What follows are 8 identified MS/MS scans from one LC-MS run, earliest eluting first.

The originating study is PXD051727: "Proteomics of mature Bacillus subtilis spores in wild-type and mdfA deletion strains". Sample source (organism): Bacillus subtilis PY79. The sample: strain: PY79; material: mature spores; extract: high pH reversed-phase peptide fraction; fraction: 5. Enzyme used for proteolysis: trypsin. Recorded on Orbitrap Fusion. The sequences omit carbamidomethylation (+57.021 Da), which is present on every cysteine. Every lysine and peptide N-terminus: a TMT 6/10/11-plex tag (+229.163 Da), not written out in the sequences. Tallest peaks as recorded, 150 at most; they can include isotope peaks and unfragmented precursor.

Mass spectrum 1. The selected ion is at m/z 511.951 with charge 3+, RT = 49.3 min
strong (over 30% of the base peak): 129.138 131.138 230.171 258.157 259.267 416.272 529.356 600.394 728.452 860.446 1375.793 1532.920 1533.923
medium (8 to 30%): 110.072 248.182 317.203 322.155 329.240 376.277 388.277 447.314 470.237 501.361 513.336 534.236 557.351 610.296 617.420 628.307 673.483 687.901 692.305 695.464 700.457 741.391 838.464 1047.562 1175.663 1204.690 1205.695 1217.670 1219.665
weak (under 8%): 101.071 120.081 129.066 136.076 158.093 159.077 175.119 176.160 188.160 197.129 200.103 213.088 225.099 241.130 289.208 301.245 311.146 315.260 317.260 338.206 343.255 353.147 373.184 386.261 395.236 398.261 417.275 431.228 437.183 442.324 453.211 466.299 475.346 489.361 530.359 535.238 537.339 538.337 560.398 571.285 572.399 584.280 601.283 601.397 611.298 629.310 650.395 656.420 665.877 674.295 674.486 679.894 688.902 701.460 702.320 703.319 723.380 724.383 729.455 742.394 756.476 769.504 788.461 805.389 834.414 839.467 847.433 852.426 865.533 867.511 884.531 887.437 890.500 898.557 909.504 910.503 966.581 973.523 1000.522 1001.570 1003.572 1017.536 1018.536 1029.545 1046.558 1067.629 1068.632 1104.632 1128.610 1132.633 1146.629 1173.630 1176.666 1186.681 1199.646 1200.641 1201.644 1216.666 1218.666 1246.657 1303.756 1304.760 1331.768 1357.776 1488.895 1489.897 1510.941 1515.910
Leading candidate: SVIAQLGTPDM(ox)R as its M+1 isotope
Match probability: 99%
Interpreted peaks: 175.119 [y1+], 322.155 [y2+], 437.183 [y3+], 534.236 [y4+], 692.305 [y6+], 805.389 [y7+], 317.203 [b1+], 416.272 [b2+], 529.356 [b3+], 600.394 [b4+], 728.452 [b5+], 898.557 [b7+], 158.093 [y1-NH3+], 258.157 [y2-CH4SO+], 373.184 [y3-CH4SO+], 470.237 [y4-CH4SO+], 571.285 [y5-CH4SO+], 628.307 [y6-CH4SO+], 674.295 [y6-H2O+], 741.391 [y7-CH4SO+], 398.261 [b2-H2O+], 289.208 [a1+], 388.277 [a2+], 501.361 [a3+], 572.399 [a4+], 700.457 [a5+], 101.071 [Q immonium], 230.171 [whole tag], 129.138 [tag reporter], 131.138 [tag reporter], 417.275 [b2+ isotope], 530.359 [b3+ isotope], 535.238 [y4+ isotope], 601.397 [b4+ isotope], 629.310 [y6-CH4SO+ isotope], 701.460 [a5+ isotope], 729.455 [b5+ isotope], 742.394 [y7-CH4SO+ isotope]

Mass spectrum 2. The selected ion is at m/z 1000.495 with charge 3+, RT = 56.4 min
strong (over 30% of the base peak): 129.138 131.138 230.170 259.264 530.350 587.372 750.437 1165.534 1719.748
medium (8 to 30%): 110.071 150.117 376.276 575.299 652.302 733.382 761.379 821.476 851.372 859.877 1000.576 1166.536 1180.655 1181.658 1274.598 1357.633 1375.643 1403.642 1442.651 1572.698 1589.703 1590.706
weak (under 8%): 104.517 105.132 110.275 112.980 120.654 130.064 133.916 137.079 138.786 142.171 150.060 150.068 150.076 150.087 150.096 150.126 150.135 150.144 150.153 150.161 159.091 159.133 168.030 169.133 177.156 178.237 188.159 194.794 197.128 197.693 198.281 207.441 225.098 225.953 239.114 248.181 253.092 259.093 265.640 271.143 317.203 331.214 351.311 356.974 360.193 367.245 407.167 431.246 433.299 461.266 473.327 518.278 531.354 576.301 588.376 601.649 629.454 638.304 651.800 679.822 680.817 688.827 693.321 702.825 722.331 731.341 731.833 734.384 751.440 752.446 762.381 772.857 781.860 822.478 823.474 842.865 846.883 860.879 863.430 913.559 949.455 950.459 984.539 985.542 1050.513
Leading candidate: SNSGWTSTDHTGEEVPVYAYGPGK as its M+2 isotope
Match probability: 99%
Interpreted peaks: 376.276 [y1+], 433.299 [y2+], 530.350 [y3+], 587.372 [y4+], 750.437 [y5+], 821.476 [y6+], 984.539 [y7+], 1180.655 [y9+], 317.203 [b1+], 431.246 [b2+], 518.278 [b3+], 575.299 [b4+], 761.379 [b5+], 949.455 [b7+], 1050.513 [b8+], 1165.534 [b9+], 651.800 [b10++], 1403.642 [b11+], 1589.703 [b13+], 859.877 [b14++], 693.321 [b11-H2O++], 1442.651 [b12-H2O+], 851.372 [b14-NH3++], 733.382 [a5+], 1375.643 [a11+], 169.133 [int VP-CO], 197.128 [int VP], 225.098 [int DH-CO], 239.114 [int HT], 253.092 [int DH], 259.093 [int EE], 360.193 [int PVY], 110.071 [H immonium], 159.091 [W immonium], 230.170 [whole tag], 129.138 [tag reporter], 131.138 [tag reporter], 531.354 [y3+ isotope], 576.301 [b4+ isotope], 588.376 [y4+ isotope], 652.302 [b10++ isotope], 734.384 [a5+ isotope], 751.440 [y5+ isotope], 752.446 [y5+ 2nd isotope], 762.381 [b5+ isotope], 822.478 [y6+ isotope], 823.474 [y6+ 2nd isotope], 950.459 [b7+ isotope], 985.542 [y7+ isotope], 1166.536 [b9+ isotope], 1181.658 [y9+ isotope], 1590.706 [b13+ isotope]

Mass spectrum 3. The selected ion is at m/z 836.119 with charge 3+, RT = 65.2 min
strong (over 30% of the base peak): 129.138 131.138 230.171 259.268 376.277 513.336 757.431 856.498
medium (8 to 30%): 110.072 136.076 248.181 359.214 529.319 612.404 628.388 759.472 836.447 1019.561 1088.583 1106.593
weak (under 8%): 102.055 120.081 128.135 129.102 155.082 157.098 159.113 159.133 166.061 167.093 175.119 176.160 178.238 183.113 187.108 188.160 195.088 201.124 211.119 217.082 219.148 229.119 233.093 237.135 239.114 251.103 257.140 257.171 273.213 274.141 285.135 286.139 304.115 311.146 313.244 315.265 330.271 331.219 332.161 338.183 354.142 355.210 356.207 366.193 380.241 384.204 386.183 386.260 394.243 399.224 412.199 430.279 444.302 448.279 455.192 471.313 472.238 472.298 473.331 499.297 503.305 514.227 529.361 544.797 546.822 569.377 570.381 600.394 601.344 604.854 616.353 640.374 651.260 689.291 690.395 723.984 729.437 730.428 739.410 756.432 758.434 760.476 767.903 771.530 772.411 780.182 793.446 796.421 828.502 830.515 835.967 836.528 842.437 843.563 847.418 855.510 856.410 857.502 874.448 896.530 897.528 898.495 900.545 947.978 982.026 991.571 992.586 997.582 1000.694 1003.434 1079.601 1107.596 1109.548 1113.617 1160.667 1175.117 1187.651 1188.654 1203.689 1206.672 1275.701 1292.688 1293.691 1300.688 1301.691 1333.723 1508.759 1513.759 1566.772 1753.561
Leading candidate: ELGVEVYSVSTDTHFVHK as its M+1 isotope
Match probability: 99%
Interpreted peaks: 376.277 [y1+], 513.336 [y2+], 257.171 [y2++], 612.404 [y3+], 759.472 [y4+], 380.241 [y4++], 896.530 [y5+], 997.582 [y6+], 499.297 [y6++], 1300.688 [y9+], 359.214 [b1+], 472.298 [b2+], 529.319 [b3+], 628.388 [b4+], 757.431 [b5+], 856.498 [b6+], 1019.561 [b7+], 1106.593 [b8+], 1292.688 [b10+], 1508.759 [b12+], 1088.583 [b8-H2O+], 1187.651 [b9-H2O+], 331.219 [a1+], 444.302 [a2+], 600.394 [a4+], 729.437 [a5+], 828.502 [a6+], 991.571 [a7+], 129.102 [int GV-CO], 157.098 [int GV], 159.113 [int SV-CO], 187.108 [int SV], 201.124 [int VE-CO], 211.119 [int TH-CO], 217.082 [int TD], 229.119 [int VE], 233.093 [int YS-H2O], 237.135 [int VH], 239.114 [int TH], 251.103 [int YS], 257.140 [int HF-CO], 274.141 [int SVS], 285.135 [int HF], 286.139 [int GVE], 304.115 [int STD], 354.142 [int DTH], 384.204 [int HFV], 386.183 [int THF], 399.224 [int LGVE], 455.192 [int TDTH], 102.055 [E immonium], 110.072 [H immonium], 120.081 [F immonium], 136.076 [Y immonium], 230.171 [whole tag], 128.135 [tag reporter], 129.138 [tag reporter], 131.138 [tag reporter], 758.434 [b5+ isotope], 760.476 [y4+ isotope], 857.502 [b6+ isotope], 897.528 [y5+ isotope], 1107.596 [b8+ isotope], 1188.654 [b9-H2O+ isotope], 1293.691 [b10+ isotope], 1301.691 [y9+ isotope]

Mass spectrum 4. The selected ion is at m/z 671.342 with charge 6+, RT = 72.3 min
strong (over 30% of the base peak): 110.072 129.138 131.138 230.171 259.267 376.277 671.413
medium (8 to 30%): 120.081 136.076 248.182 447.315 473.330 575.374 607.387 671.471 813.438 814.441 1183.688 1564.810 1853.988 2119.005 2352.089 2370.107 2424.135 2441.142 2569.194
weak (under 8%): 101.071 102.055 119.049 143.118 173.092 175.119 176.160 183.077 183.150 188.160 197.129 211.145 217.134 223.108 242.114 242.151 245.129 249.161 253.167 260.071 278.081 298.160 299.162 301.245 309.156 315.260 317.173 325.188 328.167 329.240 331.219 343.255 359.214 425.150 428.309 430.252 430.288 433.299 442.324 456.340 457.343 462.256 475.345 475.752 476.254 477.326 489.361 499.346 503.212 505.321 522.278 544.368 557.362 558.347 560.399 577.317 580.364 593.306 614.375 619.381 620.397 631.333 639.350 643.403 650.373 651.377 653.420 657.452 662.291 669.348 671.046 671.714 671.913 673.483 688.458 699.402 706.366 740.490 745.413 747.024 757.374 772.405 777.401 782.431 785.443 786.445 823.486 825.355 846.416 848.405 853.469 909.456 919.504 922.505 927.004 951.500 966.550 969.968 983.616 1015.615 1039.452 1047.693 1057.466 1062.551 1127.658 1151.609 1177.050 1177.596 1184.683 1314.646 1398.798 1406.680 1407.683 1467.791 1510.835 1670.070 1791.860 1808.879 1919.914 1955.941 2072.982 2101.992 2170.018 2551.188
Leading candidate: EAGLGDHYVNHDSALFYHNAAGVPFTASYIQAK as its M+1 isotope
Match probability: 85%
Interpreted peaks: 376.277 [y1+], 447.315 [y2+], 575.374 [y3+], 688.458 [y4+], 1510.835 [y12+], 359.214 [b1+], 430.252 [b2+], 772.405 [b6+], 909.456 [b7+], 848.405 [b14++], 1808.879 [b15+], 1955.941 [b16+], 2119.005 [b17+], 2370.107 [b19+], 2441.142 [b20+], 2569.194 [b22+], 430.288 [y2-NH3+], 557.362 [y3-H2O+], 558.347 [y3-NH3+], 782.431 [y13-H2O++], 1791.860 [b15-NH3+], 969.968 [b16-NH3++], 2101.992 [b17-NH3+], 2352.089 [b19-H2O+], 1177.050 [b19-NH3++], 2424.135 [b20-NH3+], 2551.188 [b22-H2O+], 331.219 [a1+], 242.151 [int AGL], 325.188 [int AGVP], 476.254 [int YIQA], 101.071 [Q immonium], 102.055 [E immonium], 110.072 [H immonium], 120.081 [F immonium], 136.076 [Y immonium], 230.171 [whole tag], 129.138 [tag reporter], 131.138 [tag reporter]

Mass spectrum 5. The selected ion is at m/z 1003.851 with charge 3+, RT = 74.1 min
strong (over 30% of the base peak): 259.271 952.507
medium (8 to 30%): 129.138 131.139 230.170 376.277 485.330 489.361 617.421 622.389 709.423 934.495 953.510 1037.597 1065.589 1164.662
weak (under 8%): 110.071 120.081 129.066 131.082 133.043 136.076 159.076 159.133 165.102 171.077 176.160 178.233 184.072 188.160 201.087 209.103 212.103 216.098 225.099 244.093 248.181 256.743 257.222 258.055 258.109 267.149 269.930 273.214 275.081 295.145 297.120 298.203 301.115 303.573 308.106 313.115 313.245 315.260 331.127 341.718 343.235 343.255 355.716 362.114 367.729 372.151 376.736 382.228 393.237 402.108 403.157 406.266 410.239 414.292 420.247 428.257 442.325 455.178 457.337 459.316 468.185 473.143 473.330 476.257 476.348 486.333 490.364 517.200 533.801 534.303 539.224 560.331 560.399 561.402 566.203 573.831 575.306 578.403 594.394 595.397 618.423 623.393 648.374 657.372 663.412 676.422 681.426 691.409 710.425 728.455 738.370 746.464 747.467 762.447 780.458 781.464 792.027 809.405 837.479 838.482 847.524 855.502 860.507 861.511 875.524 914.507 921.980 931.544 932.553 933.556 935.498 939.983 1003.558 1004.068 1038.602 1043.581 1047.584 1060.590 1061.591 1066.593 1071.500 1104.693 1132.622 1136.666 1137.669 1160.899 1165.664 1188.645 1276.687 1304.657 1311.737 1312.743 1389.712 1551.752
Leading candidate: LAAHSAGDLVFFCNSGAEANEGAIK as its M+2 isotope
Match probability: 95%
Competing matches: LAAHSAGDLVFFCN(deam)SGAEANEGAIK as its M+1 isotope [5%]
Deamidation and a 13C precursor both add about 1 Da.
Interpreted peaks, assuming the first: 376.277 [y1+], 489.361 [y2+], 560.399 [y3+], 617.421 [y4+], 746.464 [y5+], 860.507 [y6+], 931.544 [y7+], 1060.590 [y8+], 1188.645 [y10+], 1389.712 [y12+], 343.255 [b1+], 414.292 [b2+], 485.330 [b3+], 622.389 [b4+], 709.423 [b5+], 780.458 [b6+], 837.479 [b7+], 952.507 [b8+], 1065.589 [b9+], 1164.662 [b10+], 1311.737 [b11+], 728.455 [y5-H2O+], 691.409 [b5-H2O+], 762.447 [b6-H2O+], 410.239 [b7-H2O++], 934.495 [b8-H2O+], 1047.584 [b9-H2O+], 573.831 [b10-H2O++], 315.260 [a1+], 457.337 [a3+], 594.394 [a4+], 681.426 [a5+], 1037.597 [a9+], 1136.666 [a10+], 129.066 [int AG], 131.082 [int SA-CO], 159.076 [int SA], 201.087 [int AE], 209.103 [int AH], 216.098 [int SAG], 225.099 [int HS], 244.093 [int NE], 258.109 [int GAE], 267.149 [int FF-CO], 275.081 [int CN], 295.145 [int FF], 301.115 [int NEG], 308.106 [int FC], 331.127 [int SAGD], 362.114 [int CNS], 372.151 [int ANEG], 455.178 [int FFC], 110.071 [H immonium], 120.081 [F immonium], 133.043 [C(cam) immonium], 230.170 [whole tag], 129.138 [tag reporter], 131.139 [tag reporter], 486.333 [b3+ isotope], 490.364 [y2+ isotope], 561.402 [y3+ isotope], 595.397 [a4+ isotope], 618.423 [y4+ isotope], 623.393 [b4+ isotope], 710.425 [b5+ isotope], 747.467 [y5+ isotope], 781.464 [b6+ isotope], 838.482 [b7+ isotope], 861.511 [y6+ isotope], 932.553 [y7+ isotope], 933.556 [y7+ 2nd isotope], 935.498 [b8-H2O+ isotope], 953.510 [b8+ isotope], 1038.602 [a9+ isotope], 1061.591 [y8+ isotope], 1066.593 [b9+ isotope], 1137.669 [a10+ isotope], 1165.664 [b10+ isotope], 1312.743 [b11+ isotope]

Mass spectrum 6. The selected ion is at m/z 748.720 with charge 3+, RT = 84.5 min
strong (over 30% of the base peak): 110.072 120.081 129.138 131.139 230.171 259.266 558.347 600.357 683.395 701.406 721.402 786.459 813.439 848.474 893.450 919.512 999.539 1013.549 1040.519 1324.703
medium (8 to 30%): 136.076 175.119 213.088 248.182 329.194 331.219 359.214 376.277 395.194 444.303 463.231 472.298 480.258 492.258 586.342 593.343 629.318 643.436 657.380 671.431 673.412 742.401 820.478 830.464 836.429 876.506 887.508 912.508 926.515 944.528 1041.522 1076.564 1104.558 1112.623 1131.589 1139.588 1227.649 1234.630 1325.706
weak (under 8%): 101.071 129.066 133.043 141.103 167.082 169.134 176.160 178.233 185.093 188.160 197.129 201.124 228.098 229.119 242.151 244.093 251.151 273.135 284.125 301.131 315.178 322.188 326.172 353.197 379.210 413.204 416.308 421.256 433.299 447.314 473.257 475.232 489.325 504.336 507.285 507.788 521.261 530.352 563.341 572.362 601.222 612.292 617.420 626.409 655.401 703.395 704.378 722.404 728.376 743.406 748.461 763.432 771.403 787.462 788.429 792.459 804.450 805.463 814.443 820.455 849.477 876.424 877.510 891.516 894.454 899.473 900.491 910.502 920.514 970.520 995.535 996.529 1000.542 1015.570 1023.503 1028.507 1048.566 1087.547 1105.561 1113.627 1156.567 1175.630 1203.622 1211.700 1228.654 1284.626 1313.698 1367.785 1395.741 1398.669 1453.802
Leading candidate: TINIDTGCVFGN(deam)QLTGFR as its M+1 isotope
Match probability: 90%
Interpreted peaks: 175.119 [y1+], 322.188 [y2+], 379.210 [y3+], 480.258 [y4+], 593.343 [y5+], 721.402 [y6+], 836.429 [y7+], 893.450 [y8+], 1040.519 [y9+], 1139.588 [y10+], 331.219 [b1+], 444.303 [b2+], 558.347 [b3+], 671.431 [b4+], 786.459 [b5+], 887.508 [b6+], 944.528 [b7+], 1104.558 [b8+], 1203.622 [b9+], 463.231 [y4-NH3+], 703.395 [y6-H2O+], 704.378 [y6-NH3+], 876.424 [y8-NH3+], 926.515 [b7-H2O+], 416.308 [a2+], 530.352 [a3+], 643.436 [a4+], 1076.564 [a8+], 1175.630 [a9+], 101.071 [Q immonium], 120.081 [F immonium], 133.043 [C(cam) immonium], 230.171 [whole tag], 129.138 [tag reporter], 131.139 [tag reporter], 722.404 [y6+ isotope], 787.462 [b5+ isotope], 894.454 [y8+ isotope], 1041.522 [y9+ isotope], 1105.561 [b8+ isotope]

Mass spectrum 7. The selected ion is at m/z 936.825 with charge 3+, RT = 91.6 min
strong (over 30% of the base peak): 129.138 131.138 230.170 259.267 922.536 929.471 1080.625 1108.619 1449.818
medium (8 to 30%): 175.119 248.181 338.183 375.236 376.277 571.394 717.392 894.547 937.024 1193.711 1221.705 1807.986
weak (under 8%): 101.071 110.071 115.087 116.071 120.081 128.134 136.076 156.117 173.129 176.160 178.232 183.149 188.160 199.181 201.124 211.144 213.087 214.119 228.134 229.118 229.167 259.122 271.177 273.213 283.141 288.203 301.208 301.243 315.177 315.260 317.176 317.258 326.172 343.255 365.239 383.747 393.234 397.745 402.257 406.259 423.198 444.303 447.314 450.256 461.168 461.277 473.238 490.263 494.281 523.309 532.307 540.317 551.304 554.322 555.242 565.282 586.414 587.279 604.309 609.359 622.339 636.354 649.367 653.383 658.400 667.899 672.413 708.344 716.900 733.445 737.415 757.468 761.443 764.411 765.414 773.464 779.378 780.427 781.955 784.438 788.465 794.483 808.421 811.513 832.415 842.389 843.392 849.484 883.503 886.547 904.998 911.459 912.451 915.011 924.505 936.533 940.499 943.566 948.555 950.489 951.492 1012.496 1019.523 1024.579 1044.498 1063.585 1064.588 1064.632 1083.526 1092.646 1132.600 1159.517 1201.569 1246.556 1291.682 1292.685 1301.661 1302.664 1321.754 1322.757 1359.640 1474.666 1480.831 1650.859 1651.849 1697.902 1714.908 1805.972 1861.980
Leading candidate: ARATYQWLIDISDDPDLNDSLR as its M+2 isotope
Match probability: 90%
Interpreted peaks: 175.119 [y1+], 288.203 [y2+], 375.236 [y3+], 490.263 [y4+], 604.309 [y5+], 717.392 [y6+], 832.415 [y7+], 929.471 [y8+], 1044.498 [y9+], 1159.517 [y10+], 1246.556 [y11+], 1359.640 [y12+], 1474.666 [y13+], 301.208 [b1+], 271.177 [y2-NH3+], 473.238 [y4-NH3+], 587.279 [y5-NH3+], 911.459 [y8-H2O+], 912.451 [y8-NH3+], 273.213 [a1+], 101.071 [Q immonium], 136.076 [Y immonium], 230.170 [whole tag], 128.134 [tag reporter], 129.138 [tag reporter], 131.138 [tag reporter]

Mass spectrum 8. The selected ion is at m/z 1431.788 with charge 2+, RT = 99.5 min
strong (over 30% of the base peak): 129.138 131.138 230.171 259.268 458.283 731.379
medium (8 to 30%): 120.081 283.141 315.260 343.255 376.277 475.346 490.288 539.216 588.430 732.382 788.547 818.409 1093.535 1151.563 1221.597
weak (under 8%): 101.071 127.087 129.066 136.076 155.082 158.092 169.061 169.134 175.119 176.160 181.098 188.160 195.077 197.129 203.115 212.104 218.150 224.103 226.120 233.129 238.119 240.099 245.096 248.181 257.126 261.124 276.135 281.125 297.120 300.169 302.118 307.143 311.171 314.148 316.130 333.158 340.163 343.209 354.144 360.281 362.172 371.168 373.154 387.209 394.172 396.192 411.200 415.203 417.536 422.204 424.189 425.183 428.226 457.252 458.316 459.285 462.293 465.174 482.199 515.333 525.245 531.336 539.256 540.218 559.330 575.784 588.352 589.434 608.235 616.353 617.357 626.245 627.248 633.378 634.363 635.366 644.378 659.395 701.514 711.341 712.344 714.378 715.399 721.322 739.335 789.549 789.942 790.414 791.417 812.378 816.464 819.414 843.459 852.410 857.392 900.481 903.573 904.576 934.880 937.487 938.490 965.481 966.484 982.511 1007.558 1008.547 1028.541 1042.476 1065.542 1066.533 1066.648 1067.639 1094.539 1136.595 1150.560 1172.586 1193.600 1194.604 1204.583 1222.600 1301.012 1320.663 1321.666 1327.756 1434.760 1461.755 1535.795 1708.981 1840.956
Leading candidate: LDTGN(deam)SFQGAVITPYYDSLLVK as its M+2 isotope
Match probability: 90%
Interpreted peaks: 376.277 [y1+], 475.346 [y2+], 588.430 [y3+], 701.514 [y4+], 788.547 [y5+], 903.573 [y6+], 343.255 [b1+], 458.283 [b2+], 559.330 [b3+], 616.353 [b4+], 731.379 [b5+], 818.409 [b6+], 965.481 [b7+], 1093.535 [b8+], 1150.560 [b9+], 1221.597 [b10+], 1320.663 [b11+], 458.316 [y2-NH3+], 315.260 [a1+], 531.336 [a3+], 790.414 [a6+], 937.487 [a7+], 1065.542 [a8+], 1193.600 [a10+], 129.066 [int GA], 233.129 [int PY-CO], 257.126 [int QGA], 261.124 [int PY], 276.135 [int FQ], 333.158 [int FQG], 362.172 [int TPY], 424.189 [int PYY], 539.216 [int PYYD], 626.245 [int PYYDS], 739.335 [int PYYDSL], 101.071 [Q immonium], 120.081 [F immonium], 136.076 [Y immonium], 230.171 [whole tag], 129.138 [tag reporter], 131.138 [tag reporter], 459.285 [b2+ isotope], 540.218 [int PYYD isotope], 589.434 [y3+ isotope], 617.357 [b4+ isotope], 627.248 [int PYYDS isotope], 732.382 [b5+ isotope], 789.549 [y5+ isotope], 791.417 [a6+ isotope], 819.414 [b6+ isotope], 904.576 [y6+ isotope], 938.490 [a7+ isotope], 966.484 [b7+ isotope], 1094.539 [b8+ isotope], 1151.563 [b9+ isotope], 1194.604 [a10+ isotope], 1222.600 [b10+ isotope], 1321.666 [b11+ isotope]